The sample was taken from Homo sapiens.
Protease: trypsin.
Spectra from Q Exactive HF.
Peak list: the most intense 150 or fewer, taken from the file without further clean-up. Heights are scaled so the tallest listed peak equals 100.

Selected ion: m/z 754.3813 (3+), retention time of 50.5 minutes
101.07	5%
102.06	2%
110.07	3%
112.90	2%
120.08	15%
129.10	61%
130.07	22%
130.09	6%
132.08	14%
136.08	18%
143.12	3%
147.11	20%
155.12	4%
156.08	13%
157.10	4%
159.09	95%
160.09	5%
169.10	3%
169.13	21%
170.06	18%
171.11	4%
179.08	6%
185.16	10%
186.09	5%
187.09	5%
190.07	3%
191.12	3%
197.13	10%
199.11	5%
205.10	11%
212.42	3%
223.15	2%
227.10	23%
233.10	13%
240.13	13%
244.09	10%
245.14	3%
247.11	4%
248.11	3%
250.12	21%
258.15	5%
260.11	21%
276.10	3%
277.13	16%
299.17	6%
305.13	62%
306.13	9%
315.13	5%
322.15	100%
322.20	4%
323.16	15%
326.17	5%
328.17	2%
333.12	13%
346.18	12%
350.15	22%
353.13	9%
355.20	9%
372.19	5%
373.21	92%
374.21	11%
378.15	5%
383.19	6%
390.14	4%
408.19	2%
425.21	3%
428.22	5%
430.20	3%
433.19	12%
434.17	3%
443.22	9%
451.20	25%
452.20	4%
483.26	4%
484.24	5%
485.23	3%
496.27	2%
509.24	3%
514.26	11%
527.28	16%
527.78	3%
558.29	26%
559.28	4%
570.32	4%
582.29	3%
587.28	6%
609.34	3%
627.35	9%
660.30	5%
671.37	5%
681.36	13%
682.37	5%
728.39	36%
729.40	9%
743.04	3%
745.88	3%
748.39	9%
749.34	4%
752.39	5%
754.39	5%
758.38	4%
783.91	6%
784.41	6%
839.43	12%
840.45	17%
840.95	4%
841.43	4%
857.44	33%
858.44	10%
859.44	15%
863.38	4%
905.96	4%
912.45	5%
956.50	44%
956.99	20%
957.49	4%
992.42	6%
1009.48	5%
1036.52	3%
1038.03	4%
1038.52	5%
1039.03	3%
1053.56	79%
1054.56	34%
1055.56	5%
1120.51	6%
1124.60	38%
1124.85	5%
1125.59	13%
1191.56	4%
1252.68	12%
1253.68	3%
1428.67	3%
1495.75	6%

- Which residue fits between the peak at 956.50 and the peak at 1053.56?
  The spacing of 97.06 matches proline (P), whose residue mass is 97.05.

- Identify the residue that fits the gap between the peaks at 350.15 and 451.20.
  Gap of 101.05 observed, consistent with residue mass 101.05 for threonine (T).

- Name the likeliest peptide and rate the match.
  WYTMLANEKAPVEGIGQPEK
Assignment confidence: confident

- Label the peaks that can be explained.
  101.07 (Q immonium) | 102.06 (E immonium) | 129.10 (y1-H2O) | 130.07 (y2-NH3^2) | 130.09 (y1-NH3) | 136.08 (Y immonium) | 143.12 (int GI-CO) | 147.11 (y1) | 159.09 (W immonium) | 160.09 (W immonium 13C) | 169.10 (int AP) | 169.13 (int PV-CO) | 171.11 (int GI) | 186.09 (int AN) | 197.13 (int PV) | 199.11 (int PE-CO) | 205.10 (int TM-CO) | 227.10 (int PE) | 233.10 (int TM) | 244.09 (int NE) | 258.15 (y2-H2O) | 299.17 (int LAN) | 315.13 (int ANE) | 322.15 (a2) | 323.16 (a2 13C) | 326.17 (int PVE) | 328.17 (int TML-H2O) | 346.18 (int TML) | 350.15 (b2) | 355.20 (y3-H2O) | 372.19 (int NEK) | 373.21 (y3) | 374.21 (y3 13C) | 428.22 (int LANE) | 433.19 (b3-H2O) | 443.22 (int ANEK) | 451.20 (b3) | 452.20 (b3 13C) | 483.26 (y4-H2O) | 484.24 (y4-NH3) | 509.24 (int YTML) | 527.28 (y10^2) | 527.78 (y10^2 13C) | 558.29 (y5) | 671.37 (y6) | 728.39 (y7) | 729.40 (y7 13C) | 748.39 (y14^2) | 783.91 (y15^2) | 784.41 (y15^2 13C) | 839.43 (y8-H2O) | 840.45 (y16^2) | 840.95 (y16^2 13C) | 857.44 (y8) | 858.44 (y8 13C) | 863.38 (b7-NH3) | 905.96 (y17^2) | 956.50 (y9) | 992.42 (b8-NH3) | 1036.52 (y10-NH3) | 1038.03 (y19^2) | 1053.56 (y10) | 1054.56 (y10 13C) | 1055.56 (y10 13C2) | 1120.51 (b9-NH3) | 1124.60 (y11) | 1191.56 (b10-NH3) | 1252.68 (y12) | 1253.68 (y12 13C)

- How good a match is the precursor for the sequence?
  Theoretical m/z 754.3805; mass error +1.0 ppm.

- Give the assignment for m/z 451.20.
  What appears at m/z 451.20 is b3, namely the first 3 residues (WYT), charge 1+.

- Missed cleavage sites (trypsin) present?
  1, C-terminal to K9.